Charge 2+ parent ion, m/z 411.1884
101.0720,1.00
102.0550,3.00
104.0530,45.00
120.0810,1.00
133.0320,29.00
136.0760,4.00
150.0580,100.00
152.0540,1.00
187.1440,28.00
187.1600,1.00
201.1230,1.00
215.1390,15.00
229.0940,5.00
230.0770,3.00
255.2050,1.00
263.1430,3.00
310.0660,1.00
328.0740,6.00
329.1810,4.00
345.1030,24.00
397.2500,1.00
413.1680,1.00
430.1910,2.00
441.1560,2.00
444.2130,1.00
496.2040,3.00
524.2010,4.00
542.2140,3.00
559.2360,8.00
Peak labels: 150.0580: y(1); 263.1430: y(2); 215.1390: b(2); 444.2130: b(4); 559.2360: b(5); 542.2140: b(5)-17; 187.1440: a(2); 230.0770: int DN; 345.1030: int DND; 104.0530: imm. M
Peptide candidates:
  TLDNDIM, probability 95%
Mods: none | Chemical formula: C33H56N8O14S | Calculated mass: 820.3637 Da | Share of listed intensity explained: 76% | Cleavages seen: 4 of 6 | Measured neutral mass: 820.362 Da | Cleavage: one end was not made by the enzyme | Order not fixed by the main ion series: T1-L2, D3-N4

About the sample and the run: Species of origin: Mus musculus. Protein cleavage by trypsin. Spectrometer: Q Exactive.